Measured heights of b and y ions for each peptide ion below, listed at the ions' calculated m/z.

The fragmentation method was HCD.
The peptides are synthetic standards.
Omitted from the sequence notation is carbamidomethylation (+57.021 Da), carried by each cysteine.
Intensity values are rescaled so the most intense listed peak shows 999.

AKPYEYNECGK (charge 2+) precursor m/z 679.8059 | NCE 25
(200.139 270) (b2)
(204.134 10) (y2)
(364.165 20) (y3)
(580.240 999) (y9²⁺)
(607.250 20) (y5)
(644.287 40) (y10²⁺)
(770.314 50) (y6)
(899.356 50) (y7)
(1062.420 40) (y8)
(1159.472 450) (y9)

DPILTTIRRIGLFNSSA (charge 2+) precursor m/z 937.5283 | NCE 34
(213.087 30) (b2)
(326.171 50) (b3)
(439.255 20) (b4)
(880.015 999) (y16²⁺)

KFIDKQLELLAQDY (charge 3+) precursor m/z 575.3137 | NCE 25
(182.081 999) (y1)
(276.171 20) (b2)
(297.108 779) (y2)
(389.255 60) (b3)
(425.167 50) (y3)
(437.263 20) (b7²⁺)
(496.204 30) (y4)
(501.785 40) (b8²⁺)
(504.282 60) (b4)
(558.327 180) (b9²⁺)
(614.869 410) (b10²⁺)
(632.377 20) (b5)
(650.387 340) (b11²⁺)
(714.417 340) (b12²⁺)
(760.435 10) (b6)
(771.930 759) (b13²⁺)
(873.519 10) (b7)
(1002.562 30) (b8)
(1115.646 20) (b9)

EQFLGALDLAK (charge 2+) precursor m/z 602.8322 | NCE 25
(147.113 50) (y1)
(218.150 70) (y2)
(258.108 400) (b2)
(331.234 60) (y3)
(400.747 30) (y8²⁺)
(405.177 180) (b3)
(446.261 100) (y4)
(474.282 90) (y9²⁺)
(518.261 30) (b4)
(538.311 10) (y10²⁺)
(559.345 150) (y5)
(630.382 120) (y6)
(687.404 999) (y7)
(800.488 290) (y8)
(947.556 340) (y9)

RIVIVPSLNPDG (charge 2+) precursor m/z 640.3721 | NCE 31
(191.066 20) (y2)
(288.119 999) (y3)
(369.261 20) (b3)
(402.162 100) (y4)
(482.345 80) (b4)
(581.413 410) (b5)
(699.331 90) (y7)
(765.498 110) (b7)
(798.399 20) (y8)
(878.582 190) (b8)
(992.625 739) (b9)

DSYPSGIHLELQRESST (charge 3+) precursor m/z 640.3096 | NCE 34
(120.066 50) (y1)
(203.066 130) (b2)
(207.098 20) (y2)
(366.130 10) (b3)
(579.273 70) (y5)
(600.304 300) (y10²⁺)
(656.846 30) (y11²⁺)
(685.357 80) (y12²⁺)
(707.332 90) (y6)
(728.873 250) (y13²⁺)
(777.400 999) (y14²⁺)
(820.416 140) (y7)
(858.931 70) (y15²⁺)
(949.458 220) (y8)
(1062.543 200) (y9)
(1199.601 140) (y10)